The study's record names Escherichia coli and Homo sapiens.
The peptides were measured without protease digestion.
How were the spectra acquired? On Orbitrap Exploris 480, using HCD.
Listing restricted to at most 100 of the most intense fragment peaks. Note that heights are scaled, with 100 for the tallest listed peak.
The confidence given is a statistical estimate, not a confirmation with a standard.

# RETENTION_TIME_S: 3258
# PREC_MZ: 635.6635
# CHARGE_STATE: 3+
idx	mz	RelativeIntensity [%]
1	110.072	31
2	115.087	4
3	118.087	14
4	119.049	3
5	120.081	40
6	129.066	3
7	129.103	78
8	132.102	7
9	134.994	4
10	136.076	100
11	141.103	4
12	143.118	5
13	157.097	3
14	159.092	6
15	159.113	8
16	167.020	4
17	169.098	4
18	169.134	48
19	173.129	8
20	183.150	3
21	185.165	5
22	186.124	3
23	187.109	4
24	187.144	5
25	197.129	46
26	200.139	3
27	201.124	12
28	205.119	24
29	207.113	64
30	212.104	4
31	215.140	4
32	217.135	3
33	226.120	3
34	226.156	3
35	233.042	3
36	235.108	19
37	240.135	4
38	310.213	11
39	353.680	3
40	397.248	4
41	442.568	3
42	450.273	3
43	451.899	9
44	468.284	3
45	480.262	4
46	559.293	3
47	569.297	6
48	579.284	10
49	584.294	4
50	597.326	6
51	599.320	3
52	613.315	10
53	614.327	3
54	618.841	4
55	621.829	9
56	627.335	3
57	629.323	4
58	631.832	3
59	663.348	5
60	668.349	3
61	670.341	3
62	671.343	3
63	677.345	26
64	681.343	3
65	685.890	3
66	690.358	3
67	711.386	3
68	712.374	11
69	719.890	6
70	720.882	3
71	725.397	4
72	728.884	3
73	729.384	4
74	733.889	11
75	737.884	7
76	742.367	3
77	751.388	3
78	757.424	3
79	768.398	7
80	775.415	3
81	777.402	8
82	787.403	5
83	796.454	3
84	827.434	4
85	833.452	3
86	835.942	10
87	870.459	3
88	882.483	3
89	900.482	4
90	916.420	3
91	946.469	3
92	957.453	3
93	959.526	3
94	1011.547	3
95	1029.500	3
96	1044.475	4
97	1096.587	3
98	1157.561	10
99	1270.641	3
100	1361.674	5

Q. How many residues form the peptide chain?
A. Residues: 17.

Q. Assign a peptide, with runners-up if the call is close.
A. YAPVISAEKAYHEQLSV (99%)

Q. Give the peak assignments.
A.
118.087,y1
205.119,y2
712.374,y6
946.469,y8
1361.674,y12
681.343,y12^2
737.884,y13^2
787.403,y14^2
835.942,y15^2
235.108,b2
959.526,b9
480.262,b9^2
187.109,y2-H2O
728.884,y13-H2O^2
827.434,y15-NH3^2
207.113,a2
310.213,internal PVI
397.248,internal PVIS
468.284,internal PVISA
597.326,internal PVISAE
110.072,Imm-H
136.076,Imm-Y
729.384,y13-H2O^2 iso1

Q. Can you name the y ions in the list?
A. y1, y2, y6, y8, y12, y13, y14 and y15.

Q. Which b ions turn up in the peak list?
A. b2 and b9.

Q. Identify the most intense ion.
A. The signal at m/z 136.076 corresponds to Imm-Y, namely the immonium ion of tyrosine.